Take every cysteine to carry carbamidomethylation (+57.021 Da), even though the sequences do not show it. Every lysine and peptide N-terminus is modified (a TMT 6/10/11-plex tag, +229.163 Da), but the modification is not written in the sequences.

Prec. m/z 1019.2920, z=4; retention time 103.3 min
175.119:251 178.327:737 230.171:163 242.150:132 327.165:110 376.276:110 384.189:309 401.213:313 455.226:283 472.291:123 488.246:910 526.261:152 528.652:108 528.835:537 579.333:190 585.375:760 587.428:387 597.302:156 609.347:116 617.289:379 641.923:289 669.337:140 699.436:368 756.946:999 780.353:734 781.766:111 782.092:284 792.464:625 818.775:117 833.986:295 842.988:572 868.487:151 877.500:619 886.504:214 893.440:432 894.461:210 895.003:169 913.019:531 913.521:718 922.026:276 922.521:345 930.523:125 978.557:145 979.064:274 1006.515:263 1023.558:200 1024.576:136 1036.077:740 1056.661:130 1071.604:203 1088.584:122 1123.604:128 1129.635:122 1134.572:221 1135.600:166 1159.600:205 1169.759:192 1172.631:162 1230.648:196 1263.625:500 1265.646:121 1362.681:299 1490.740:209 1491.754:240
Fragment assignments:
175.119	y_1
230.171	tag ion
242.150	internal QL
384.189	y_3-NH3
401.213	y_3
472.291	b_4++
488.246	y_4
528.835	b_5++
585.375	b_6++
587.428	b_1
617.289	y_5
641.923	b_7++
699.436	b_8++
756.946	b_9++
780.353	y_6
792.464	b_10++
833.986	b_11-H2O++
842.988	b_11++
877.500	b_12-H2O++
886.504	b_12++
893.440	y_7
913.019	b_13-H2O++
913.521	b_13-NH3++
922.026	b_13++
922.521	b_13++ M+1
978.557	b_14++
979.064	b_14++ M+1
1006.515	y_8
1036.077	b_15++
1056.661	b_5
1071.604	b_16++
1134.572	y_9
1169.759	b_6
1263.625	y_10
1362.681	y_11
1490.740	y_12
1491.754	y_12 M+1
Peptide: KPCVLILDDATSALDANSQLQVEQLLYESPER [confident, 99%]
Modified residues: only the fixed ones
Formula: C172[13C]8H295N43[15N]2O59S
Precursor error: -0.2 ppm
Share of listed intensity explained: 75%
Bond coverage: 25 of 31
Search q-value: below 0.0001
Protein match: Antigen peptide transporter 1 (TAP1, Q03518)
Position in protein: 660-691
Species: Homo sapiens
Neutral mass: 4073.139 Da
Residues whose order the peaks leave open: P2-V4, N17-L20, P30-E31

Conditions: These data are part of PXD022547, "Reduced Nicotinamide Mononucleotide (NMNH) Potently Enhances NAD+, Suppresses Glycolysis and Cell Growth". The biological source of the sample is Homo sapiens. The sample: material: cultured cells. The proteins had been digested by trypsin. The instrument in this experiment was Orbitrap Fusion Lumos; ions were fragmented by HCD.